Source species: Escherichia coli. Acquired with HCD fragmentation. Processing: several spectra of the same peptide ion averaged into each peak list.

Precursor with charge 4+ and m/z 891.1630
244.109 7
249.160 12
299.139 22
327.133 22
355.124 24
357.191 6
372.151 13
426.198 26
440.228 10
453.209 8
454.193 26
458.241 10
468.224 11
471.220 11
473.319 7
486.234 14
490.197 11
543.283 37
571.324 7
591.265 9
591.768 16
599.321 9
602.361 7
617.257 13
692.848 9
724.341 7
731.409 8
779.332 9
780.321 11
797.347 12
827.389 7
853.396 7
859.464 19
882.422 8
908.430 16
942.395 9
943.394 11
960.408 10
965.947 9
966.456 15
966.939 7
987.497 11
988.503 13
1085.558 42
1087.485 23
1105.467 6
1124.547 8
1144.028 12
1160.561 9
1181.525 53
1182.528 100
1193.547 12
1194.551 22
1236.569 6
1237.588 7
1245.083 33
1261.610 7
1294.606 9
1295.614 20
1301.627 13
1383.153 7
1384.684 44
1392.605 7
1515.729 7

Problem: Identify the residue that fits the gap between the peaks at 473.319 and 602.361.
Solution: A residue mass of 129.043, that of glutamate (E), matches the observed gap of 129.042.

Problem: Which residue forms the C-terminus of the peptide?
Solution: The residue is lysine (K).

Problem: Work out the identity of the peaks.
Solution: 473.319 y4; 602.361 y5; 731.409 y6; 859.464 y8; 988.503 y9; 1085.558 y10; 543.283 y10(2+); 1384.684 y13; 692.848 y13(2+); 1515.729 y14; 908.430 y16(2+); 965.947 y17(2+); 1087.485 y19(2+); 1144.028 y20(2+); 1194.551 y21(2+); 1245.083 y22(2+); 1301.627 y23(2+); 1383.153 y24(2+); 372.151 b3; 471.220 b4; 797.347 b6; 960.408 b7; 1236.569 y22-17(2+); 355.124 b3-17; 453.209 b4-18; 454.193 b4-17; 617.257 b5-17; 779.332 b6-18; 780.321 b6-17; 942.395 b7-18; 299.139 internal-YY-28; 327.133 internal-YY; 426.198 internal-VYY; 490.197 internal-YYY; 943.394 b7-18 13C; 966.456 y17(2+) 13C

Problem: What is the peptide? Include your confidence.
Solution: QENVYYYITTLNEN(+0.98)YHMPAMPEGAEEGIRK
Est. probability: 0.85
Runners-up: QENVYYYITTLN(+0.98)ENYHMPAMPEGAEEGIRK - 0.10
The doubt is over which residue is modified.

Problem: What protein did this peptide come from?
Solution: Pyruvate dehydrogenase E1 component (aceE, P0AFG8), residues 683 to 712.